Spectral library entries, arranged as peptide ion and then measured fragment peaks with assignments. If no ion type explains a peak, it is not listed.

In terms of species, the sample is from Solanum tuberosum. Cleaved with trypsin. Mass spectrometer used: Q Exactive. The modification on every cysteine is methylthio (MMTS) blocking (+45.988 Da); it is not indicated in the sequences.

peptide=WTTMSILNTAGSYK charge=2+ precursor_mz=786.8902
159.0925: 1000 = imm. W
371.1704: 499 = b3-H2O
853.4409: 480 = y8
1053.5575: 359 = y10
740.3564: 353 = y7
270.1241: 310 = b2-H2O
454.2293: 302 = y4
136.0765: 256 = imm. Y
525.2676: 233 = y5
1285.6454: 214 = y12
147.1114: 214 = y1
260.1426: 211 = a2
288.1348: 204 = b2
626.3124: 200 = y6
966.5260: 174 = y9
1184.5992: 125 = y11
104.0541: 114 = imm. M
397.2061: 113 = y3
302.1189: 102 = int TMS-H2O
1035.5448: 88 = y10-H2O
203.1024: 78 = int TT
320.1303: 76 = int TMS
228.1355: 65 = int LN
1386.6932: 64 = y13
723.3319: 61 = y7-NH3
Certainty: 99%

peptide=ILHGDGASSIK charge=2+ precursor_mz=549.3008
110.0725: 1000 = imm. H
129.1012: 750 = y1-H2O
147.1116: 633 = y1
734.3669: 588 = y8
436.2174: 542 = y9++
130.0842: 417 = y1-NH3
871.4193: 232 = y9
364.2325: 203 = b3
562.3206: 150 = y6
260.1960: 95 = y2
677.3457: 89 = y7
346.2246: 83 = b3-H2O
820.3941: 76 = b9-H2O
244.1435: 68 = y5-H2O++
Certainty: 99%